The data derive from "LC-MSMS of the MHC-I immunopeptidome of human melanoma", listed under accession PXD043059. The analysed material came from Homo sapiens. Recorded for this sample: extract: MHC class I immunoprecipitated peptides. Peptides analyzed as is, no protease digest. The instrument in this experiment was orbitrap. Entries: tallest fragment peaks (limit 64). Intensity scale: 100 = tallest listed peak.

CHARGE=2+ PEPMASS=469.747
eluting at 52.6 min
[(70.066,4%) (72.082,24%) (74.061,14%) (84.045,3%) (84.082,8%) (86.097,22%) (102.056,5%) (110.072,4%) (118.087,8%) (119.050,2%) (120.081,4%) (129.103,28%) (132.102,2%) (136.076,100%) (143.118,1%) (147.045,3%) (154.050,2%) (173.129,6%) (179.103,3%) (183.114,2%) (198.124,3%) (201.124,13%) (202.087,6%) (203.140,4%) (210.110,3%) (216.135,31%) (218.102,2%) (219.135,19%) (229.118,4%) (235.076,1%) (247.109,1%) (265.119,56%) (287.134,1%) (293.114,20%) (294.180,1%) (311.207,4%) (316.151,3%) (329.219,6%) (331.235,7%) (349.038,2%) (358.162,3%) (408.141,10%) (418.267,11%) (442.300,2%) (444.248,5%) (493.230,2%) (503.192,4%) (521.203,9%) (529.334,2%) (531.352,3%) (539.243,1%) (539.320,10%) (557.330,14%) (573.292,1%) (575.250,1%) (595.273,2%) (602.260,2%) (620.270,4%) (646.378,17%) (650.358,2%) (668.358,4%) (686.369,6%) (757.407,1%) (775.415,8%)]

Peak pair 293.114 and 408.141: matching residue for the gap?
A residue mass of 115.027, that of aspartate (D), matches the observed gap of 115.027.

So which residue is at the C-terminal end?
Alanine, i.e. A.

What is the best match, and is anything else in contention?
YEDISKLA 0.99

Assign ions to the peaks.
imm. E-18: 84.045
imm. K-17: 84.082
imm. L/I: 86.097
imm. E: 102.056
imm. Y: 136.076
int. SK-18: 198.124
y4-17^2: 201.124
y2: 203.140
int. SK: 216.135
int. DI: 229.118
a2: 265.119
b2: 293.114
int. ISK-18: 311.207
int. DIS: 316.151
int. ISK: 329.219
y3: 331.235
int. EDI: 358.162
b3: 408.141
y4: 418.267
int. ISKL: 442.300
int. DISK: 444.248
y5: 531.352
y6: 646.378
y7-18: 757.407
y7: 775.415

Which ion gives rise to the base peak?
The peak at m/z 136.076 belongs to imm. Y, i.e. the immonium ion of tyrosine.

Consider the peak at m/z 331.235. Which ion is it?
Ion: y3. m/z: 331.235. Corresponds to the last 3 residues (KLA), charge 1+.